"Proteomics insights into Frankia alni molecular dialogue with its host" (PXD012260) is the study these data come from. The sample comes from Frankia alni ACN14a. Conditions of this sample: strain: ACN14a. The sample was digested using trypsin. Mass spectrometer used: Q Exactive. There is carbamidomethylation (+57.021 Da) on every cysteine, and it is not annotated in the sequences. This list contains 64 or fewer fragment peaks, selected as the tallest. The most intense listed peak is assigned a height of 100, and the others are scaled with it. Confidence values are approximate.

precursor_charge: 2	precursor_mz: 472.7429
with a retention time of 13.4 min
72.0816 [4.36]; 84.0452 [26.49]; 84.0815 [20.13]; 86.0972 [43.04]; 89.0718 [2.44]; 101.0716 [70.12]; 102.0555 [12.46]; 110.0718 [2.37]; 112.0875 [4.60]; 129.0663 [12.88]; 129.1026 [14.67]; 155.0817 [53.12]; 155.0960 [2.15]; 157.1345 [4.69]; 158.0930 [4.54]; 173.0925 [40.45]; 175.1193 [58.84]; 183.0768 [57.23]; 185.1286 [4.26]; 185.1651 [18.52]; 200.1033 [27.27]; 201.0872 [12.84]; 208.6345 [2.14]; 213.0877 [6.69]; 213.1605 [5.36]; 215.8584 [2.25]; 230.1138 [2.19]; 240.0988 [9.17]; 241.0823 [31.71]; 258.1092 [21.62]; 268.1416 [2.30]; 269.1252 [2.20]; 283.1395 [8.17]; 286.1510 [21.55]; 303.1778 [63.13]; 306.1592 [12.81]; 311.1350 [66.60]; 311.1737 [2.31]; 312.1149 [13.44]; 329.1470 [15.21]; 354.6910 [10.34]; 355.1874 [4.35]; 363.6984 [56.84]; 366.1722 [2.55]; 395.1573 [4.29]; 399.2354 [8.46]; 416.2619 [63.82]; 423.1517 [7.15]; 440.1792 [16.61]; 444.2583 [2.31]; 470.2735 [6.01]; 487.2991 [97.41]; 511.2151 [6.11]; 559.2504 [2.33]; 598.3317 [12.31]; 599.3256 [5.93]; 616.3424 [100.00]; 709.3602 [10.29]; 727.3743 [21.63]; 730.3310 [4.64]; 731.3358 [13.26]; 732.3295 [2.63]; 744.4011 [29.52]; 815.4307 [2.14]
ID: EAQEALQR, high, 99%
Molecular formula: C38H65N13O15
Theoretical neutral mass: 943.4723 Da
Error: -1.1 ppm
Intensity explained: 77%
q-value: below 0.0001
Protein's organism: Frankia alni
Neutral mass: 943.471 Da
Ions assigned:
  84.0452 imm. E-H2O
  86.0972 imm. L/I
  101.0716 imm. Q
  102.0555 a1
  112.0875 imm. R-NH3
  157.1345 AL-CO internal
  158.0930 y1-NH3
  173.0925 a2
  175.1193 y1
  183.0768 b2-H2O
  185.1286 AL internal
  200.1033 AQ internal
  201.0872 b2
  230.1138 QE-CO internal
  240.0988 QE-H2O internal
  258.1092 QE internal
  286.1510 y2-NH3
  303.1778 y2
  311.1350 b3-H2O
  329.1470 b3
  363.6984 y6-H2O++
  399.2354 y3-NH3
  416.2619 y3
  440.1792 b4-H2O
  470.2735 y4-NH3
  487.2991 y4
  511.2151 b5-H2O
  598.3317 y5-H2O
  616.3424 y5
  727.3743 y6-NH3
  744.4011 y6
  815.4307 y7